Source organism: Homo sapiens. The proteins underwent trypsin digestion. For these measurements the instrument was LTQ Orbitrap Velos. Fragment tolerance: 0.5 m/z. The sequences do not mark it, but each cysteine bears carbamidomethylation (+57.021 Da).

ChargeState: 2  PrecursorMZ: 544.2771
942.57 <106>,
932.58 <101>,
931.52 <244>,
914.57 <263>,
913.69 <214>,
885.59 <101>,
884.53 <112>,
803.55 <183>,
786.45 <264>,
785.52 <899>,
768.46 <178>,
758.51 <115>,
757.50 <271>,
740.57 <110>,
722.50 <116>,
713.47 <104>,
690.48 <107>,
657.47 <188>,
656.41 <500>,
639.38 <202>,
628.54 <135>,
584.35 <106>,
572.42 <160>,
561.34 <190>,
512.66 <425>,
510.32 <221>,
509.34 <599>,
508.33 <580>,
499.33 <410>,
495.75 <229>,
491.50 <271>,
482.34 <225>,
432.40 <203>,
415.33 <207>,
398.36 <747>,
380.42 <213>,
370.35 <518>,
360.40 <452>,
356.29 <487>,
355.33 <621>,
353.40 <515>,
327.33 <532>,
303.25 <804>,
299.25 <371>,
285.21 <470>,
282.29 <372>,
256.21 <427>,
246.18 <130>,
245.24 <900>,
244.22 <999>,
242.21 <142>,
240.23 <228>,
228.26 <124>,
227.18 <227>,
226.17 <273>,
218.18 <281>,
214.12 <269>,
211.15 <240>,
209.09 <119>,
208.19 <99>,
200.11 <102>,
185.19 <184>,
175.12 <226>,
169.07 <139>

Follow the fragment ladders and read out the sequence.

In neutral form, the 2+ precursor at m/z 544.2771 has a mass of 1086.540 Da.

y series (read from the C-terminus; start 19.018, water plus a proton):
y1 175.12: +156.10 = R
y2 303.25: +128.13 = K/Q
y3 432.40: +129.15 = E
y4 561.34: +128.94 = E
y5 690.48: +129.14 = E
y6 803.55: +113.07 = L/I
y7 931.52: +127.97 = K/Q
The last y ion falls 156.03 short of MH+, which corresponds to R

b ions in order from the N-terminus, measured from a proton (1.007):
b2 285.21: +284.20 = a gap that fits F + H, or H + M(+15.99), or K/Q + R (order open)
b3 398.36: +113.15 = L/I
b5 656.41: +258.05 = possibly E + E
b6 785.52: +129.11 = E
Gap from the last b ion to MH+ - H2O: 284.02 = a gap that fits F + H, or H + M(+15.99), or K/Q + R (order open)

So the match is RQLEEEQR, and its mass works out to 1086.542 Da. The masses do not tell L from I or K from Q, so that choice is not read from the ladders.

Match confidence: 99%
Peak annotations:
- 785.52: b6
- 303.25: y2
- 398.36: b3
- 509.34: b4-H2O
- 370.35: a3
- 656.41: b5
- 285.21: b2
- 931.52: y7
- 175.12: y1
- 432.40: y3
- 639.38: b5-NH3
- 561.34: y4
- 657.47: b5 13C
- 803.55: y6
- 768.46: b6-NH3
- 690.48: y5
- 932.58: y7 13C